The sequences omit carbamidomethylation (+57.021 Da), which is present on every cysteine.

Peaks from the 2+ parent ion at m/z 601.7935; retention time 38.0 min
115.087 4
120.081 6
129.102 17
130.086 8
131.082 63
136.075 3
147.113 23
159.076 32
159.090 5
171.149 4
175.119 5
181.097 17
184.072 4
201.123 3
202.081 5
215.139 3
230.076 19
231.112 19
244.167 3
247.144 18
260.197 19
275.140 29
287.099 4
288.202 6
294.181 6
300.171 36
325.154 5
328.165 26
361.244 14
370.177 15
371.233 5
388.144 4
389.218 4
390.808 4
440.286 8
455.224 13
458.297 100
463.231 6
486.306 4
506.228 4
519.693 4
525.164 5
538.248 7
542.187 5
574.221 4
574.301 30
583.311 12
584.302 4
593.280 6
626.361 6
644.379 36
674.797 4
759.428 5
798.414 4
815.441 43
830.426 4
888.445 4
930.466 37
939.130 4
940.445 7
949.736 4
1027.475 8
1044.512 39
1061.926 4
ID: SANDGNWPTLK
Estimated confidence: almost certain
PTMs: none | Bond coverage: 8 of 10 | Measured neutral mass: 1201.572 Da | Residues the ladder does not order: S1-A2, G5-N6
Assignments: 147.113 y1; 260.197 y2; 361.244 y3; 458.297 y4; 644.379 y5; 815.441 y7; 930.466 y8; 1044.512 y9; 159.076 b2; 388.144 b4; 129.102 y1-H2O; 130.086 y1-NH3; 440.286 y4-H2O; 626.361 y5-H2O; 798.414 y7-NH3; 1027.475 y9-NH3; 542.187 b6-NH3; 131.082 a2; 593.280 p-NH3²⁺; 202.081 int. ND-CO; 215.139 int. TL; 230.076 int. ND; 287.099 int. NDG; 159.090 imm. W

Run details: Sample: Homo sapiens. Proteins were proteolysed with trypsin. Peptides were fragmented with HCD.